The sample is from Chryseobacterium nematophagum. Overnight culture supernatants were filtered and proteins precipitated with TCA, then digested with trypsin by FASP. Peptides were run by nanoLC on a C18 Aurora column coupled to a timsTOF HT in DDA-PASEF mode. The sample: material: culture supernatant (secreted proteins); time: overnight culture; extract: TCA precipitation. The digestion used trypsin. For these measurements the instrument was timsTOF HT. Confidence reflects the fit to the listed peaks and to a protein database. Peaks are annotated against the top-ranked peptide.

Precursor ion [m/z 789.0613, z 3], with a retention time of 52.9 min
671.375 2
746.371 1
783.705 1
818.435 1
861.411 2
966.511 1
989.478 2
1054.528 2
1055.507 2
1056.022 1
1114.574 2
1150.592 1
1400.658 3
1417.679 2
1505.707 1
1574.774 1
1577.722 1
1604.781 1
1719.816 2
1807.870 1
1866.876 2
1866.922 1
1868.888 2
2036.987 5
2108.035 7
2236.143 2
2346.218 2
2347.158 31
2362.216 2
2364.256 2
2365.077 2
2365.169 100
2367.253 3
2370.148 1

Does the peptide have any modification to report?
The answer is no.

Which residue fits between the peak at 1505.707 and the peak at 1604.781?
The observed gap, 99.074, agrees with the residue mass of valine (V), 99.068.

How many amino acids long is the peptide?
It contains 22 residues.

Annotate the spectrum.
2365.17 [p]; 2108.04 [y20]; 2036.99 [y19]; 1400.66 [b13]; 1054.53 [y20²⁺]; 1719.82 [y16]; 2236.14 [y21]; 671.38 [y7]; 1866.88 [y17]; 1807.87 [b16]; 818.44 [y8]; 1150.59 [y11]; 1604.78 [y15]; 1505.71 [y14]

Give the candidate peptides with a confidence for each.
- EKAGLFDVSHMGQFFIEGPGAK (prob. 99%)